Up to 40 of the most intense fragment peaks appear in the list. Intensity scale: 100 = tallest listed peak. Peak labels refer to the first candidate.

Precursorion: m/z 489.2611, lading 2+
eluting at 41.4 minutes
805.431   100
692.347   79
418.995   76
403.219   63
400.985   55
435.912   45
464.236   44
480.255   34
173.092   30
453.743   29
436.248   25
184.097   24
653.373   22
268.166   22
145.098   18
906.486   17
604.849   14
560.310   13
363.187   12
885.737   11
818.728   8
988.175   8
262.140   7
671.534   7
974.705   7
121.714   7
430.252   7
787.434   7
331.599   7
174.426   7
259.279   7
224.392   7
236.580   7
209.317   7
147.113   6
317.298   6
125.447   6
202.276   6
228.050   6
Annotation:
147.113 y1+ +K
363.187 y3+ +SE
464.236 y4+ +T
692.347 y5+ +K(+100.02)
805.431 y6+ +L
403.219 y6++
173.092 b2+ +TA
268.166 b3-H2O+
145.098 a2+
480.255 prec-H2O++
Call: TALK(+100.02)TSEK 98%
Mods: succinylation on K4 | Formula: C41H72N10O17 | Share of listed intensity explained: 47% | Bond coverage: 5 of 7 | Source protein: Nuclear fusion protein FUS1 (FUS1, P11710) | Location: 244-251 | Protein's organism: Saccharomyces cerevisiae

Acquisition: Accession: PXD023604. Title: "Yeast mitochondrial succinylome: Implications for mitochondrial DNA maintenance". The origin of the sample is Saccharomyces cerevisiae. Mitoplast proteins acetone-precipitated, reduced, alkylated, trypsin-digested, oxidised with H2O2, C18 SPE; 5% kept for protein background, 95% enriched with anti-succinyllysine antibody resin; LC-MS/MS on LTQ Orbitrap Elite. Peptides were produced with trypsin as the protease. Acquired on LTQ Orbitrap Elite with HCD.